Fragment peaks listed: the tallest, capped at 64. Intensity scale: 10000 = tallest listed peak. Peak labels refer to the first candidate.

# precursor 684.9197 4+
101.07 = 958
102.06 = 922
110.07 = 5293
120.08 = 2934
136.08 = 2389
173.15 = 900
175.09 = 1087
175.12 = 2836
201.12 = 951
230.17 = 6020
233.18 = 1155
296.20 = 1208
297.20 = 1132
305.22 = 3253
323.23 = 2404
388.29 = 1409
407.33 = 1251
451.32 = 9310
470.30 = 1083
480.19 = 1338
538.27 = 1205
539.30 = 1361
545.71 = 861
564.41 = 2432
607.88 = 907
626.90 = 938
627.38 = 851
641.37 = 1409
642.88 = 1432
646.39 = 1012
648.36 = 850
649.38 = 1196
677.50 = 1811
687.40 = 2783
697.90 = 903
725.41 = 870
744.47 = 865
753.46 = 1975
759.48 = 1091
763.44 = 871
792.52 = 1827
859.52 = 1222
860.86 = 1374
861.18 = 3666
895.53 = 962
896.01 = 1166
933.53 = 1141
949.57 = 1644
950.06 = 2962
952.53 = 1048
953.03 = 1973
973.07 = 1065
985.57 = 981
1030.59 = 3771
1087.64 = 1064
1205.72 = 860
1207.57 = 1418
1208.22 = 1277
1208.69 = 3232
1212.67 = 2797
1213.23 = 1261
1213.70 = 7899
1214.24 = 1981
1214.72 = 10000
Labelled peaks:
- 451.32: y1
- 564.41: y2
- 677.50: y3
- 792.52: y4
- 607.88: y8 2+
- 626.90: b6 2+
- 470.30: b7 3+
- 973.07: b12 2+
- 1030.59: b13 2+
- 687.40: b13 3+
- 753.46: b8-NH3 2+
- 305.22: cleaved tag
Candidates:
  [+304.2071]-K[+304.2071]LLSSDRNPPIDDLIK[+304.2071]	very likely, 90%
Modifications: a TMTpro tag on the N-terminus, a TMTpro tag on K1 and a TMTpro tag on K16
Chemical formula: C104[13C]21H213N25[15N]6O35
Mass error: +4.7 ppm
Intensity explained: 24%
Cleavages seen: 7 of 15

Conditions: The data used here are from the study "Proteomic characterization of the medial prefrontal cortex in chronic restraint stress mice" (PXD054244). The sample material stems from Mus musculus. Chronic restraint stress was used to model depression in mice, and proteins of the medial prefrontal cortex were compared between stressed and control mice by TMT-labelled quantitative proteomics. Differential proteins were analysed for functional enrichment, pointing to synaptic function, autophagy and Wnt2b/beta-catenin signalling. Recorded for this sample: material: medial prefrontal cortex. Peptides were produced with trypsin as the protease. Measurements were performed with Orbitrap Fusion Lumos as the instrument.